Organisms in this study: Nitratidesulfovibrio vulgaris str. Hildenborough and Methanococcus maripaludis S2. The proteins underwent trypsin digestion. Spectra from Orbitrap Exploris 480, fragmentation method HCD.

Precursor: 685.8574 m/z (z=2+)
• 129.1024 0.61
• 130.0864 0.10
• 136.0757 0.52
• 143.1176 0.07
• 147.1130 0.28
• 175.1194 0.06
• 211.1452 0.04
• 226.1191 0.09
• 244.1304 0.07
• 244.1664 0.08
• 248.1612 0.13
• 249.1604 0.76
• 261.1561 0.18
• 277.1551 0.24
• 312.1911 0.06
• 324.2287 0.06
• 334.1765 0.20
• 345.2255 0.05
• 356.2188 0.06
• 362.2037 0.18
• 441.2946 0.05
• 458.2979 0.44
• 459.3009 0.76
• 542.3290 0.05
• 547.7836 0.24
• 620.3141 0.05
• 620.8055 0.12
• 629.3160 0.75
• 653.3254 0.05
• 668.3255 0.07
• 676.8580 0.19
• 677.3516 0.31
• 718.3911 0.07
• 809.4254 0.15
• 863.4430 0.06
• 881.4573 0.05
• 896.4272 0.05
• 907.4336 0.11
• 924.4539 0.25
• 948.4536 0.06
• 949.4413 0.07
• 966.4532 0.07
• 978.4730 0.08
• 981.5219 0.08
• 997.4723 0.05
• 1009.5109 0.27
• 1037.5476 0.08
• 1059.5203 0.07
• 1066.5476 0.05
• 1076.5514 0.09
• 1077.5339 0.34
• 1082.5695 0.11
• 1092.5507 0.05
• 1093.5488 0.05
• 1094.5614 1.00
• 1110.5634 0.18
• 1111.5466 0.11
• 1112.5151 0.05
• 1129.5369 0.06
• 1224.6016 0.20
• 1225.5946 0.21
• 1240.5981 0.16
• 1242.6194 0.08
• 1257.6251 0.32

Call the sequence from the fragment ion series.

In neutral form, the 2+ precursor at m/z 685.8574 has a mass of 1369.700 Da.

y series read C-terminus first; origin at water plus a proton (19.018):
y1 147.1130: +128.0952 = K
y2 261.1561: +114.0431 = N
y3 362.2037: +101.0476 = T
y5 653.3254: +291.1217 = a gap consistent with Q + Y
y6 809.4254: +156.1000 = R
y7 924.4539: +115.0285 = D
y8 1037.5476: +113.0937 = L/I
y9 1094.5614: +57.0138 = G
y10 1257.6251: +163.0637 = Y
Delta mass, final y ion to intact peptide (MH+): 113.08 = L/I

Reading from the N-terminal end, the b series starts at a proton (1.007):
b2 277.1551: +276.1478 = a gap consistent with L/I + Y
b3 334.1765: +57.0214 = G
b? 718.3911: +384.2146 = a stretch of undetermined residues
b? 881.4573: +163.0662 = Y
b? 1009.5109: +128.0536 = Q
b? 1110.5634: +101.0525 = T
b? 1224.6016: +114.0382 = N
From the last b ion up to MH+ less water: 128.10 = K

IYGIDRYQTNK matches; calculated mass 1369.699 Da. The ladders do not distinguish L from I.

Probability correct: 0.99
Fragment ions: y9+ at 1094.5614, a2+ at 249.1604, y10++ at 629.3160, y1-H2O+ at 129.1024, imm(Y) at 136.0757, y9-NH3+ at 1077.5339, y10+ at 1257.6251, y1+ at 147.1130, b8+ at 1009.5109, y7+ at 924.4539, b2+ at 277.1551, y9++ at 547.7836, b10+ isotope at 1225.5946, b3+ at 334.1765, b10+ at 1224.6016, parent-H2O++ at 676.8580, y2+ at 261.1561, b9+ at 1110.5634, y3+ at 362.2037, y10-NH3+ at 1240.5981, y6+ at 809.4254, y10-NH3++ at 620.8055, y7-NH3+ at 907.4336, a9+ at 1082.5695, y1-NH3+ at 130.0864, y9-H2O+ at 1076.5514, y8+ at 1037.5476, a8+ at 981.5219, b6+ at 718.3911, y2-NH3+ at 244.1304, b7-H2O+ at 863.4430, y10-H2O++ at 620.3141, y5+ at 653.3254, b9-H2O+ isotope at 1093.5488, b7+ at 881.4573, b9-H2O+ at 1092.5507